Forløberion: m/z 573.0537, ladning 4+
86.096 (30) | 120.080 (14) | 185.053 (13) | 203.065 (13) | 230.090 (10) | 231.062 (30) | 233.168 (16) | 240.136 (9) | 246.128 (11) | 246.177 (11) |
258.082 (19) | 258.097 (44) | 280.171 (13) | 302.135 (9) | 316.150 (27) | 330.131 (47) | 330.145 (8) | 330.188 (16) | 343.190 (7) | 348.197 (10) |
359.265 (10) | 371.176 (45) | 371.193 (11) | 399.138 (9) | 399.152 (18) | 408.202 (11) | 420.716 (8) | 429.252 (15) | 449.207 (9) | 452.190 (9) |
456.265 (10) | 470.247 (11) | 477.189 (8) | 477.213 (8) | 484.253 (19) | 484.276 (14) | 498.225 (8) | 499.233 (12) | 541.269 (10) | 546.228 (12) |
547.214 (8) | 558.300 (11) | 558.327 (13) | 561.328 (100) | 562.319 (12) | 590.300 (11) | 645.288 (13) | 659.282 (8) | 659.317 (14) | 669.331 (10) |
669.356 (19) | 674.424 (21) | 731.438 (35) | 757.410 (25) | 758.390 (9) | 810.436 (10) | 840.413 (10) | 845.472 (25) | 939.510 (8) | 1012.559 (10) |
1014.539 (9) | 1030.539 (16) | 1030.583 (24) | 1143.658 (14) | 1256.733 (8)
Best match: DDVFLSVPC[+57.0215]ILGQNGISDLVK, 99%
Formula: C101H165N25O33S; Calculated mass: 2288.1722 Da; Error: +5.9 ppm; Intensity explained: 47%; Cleavages seen: 12 of 20; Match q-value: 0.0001; Species: Homo sapiens; Measured neutral mass: 2288.186 Da; Residues the ladder does not order: L5-V7, P8-C9, G12-Q13, G15-I16, S17-D18, V20-K21
Peak labels:
L/I immonium 86.096
F immonium 120.080
a2 203.065
b2 231.062
y2 246.177
a3 302.135
internal ISD 316.150
b3 330.131
y3 359.265
internal PC[+57.0215]I 371.176
a4 449.207
internal VPC[+57.0215]I 470.247
b4 477.189
y5 561.328
y7 731.438
y14++ 757.410
y8 845.472
y10-H2O 1012.559
y10 1030.539
y11 1143.658
y12 1256.733

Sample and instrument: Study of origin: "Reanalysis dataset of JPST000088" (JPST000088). Organism of origin: Homo sapiens. Proteolysis: trypsin. The spectra were recorded on TripleTOF 5600.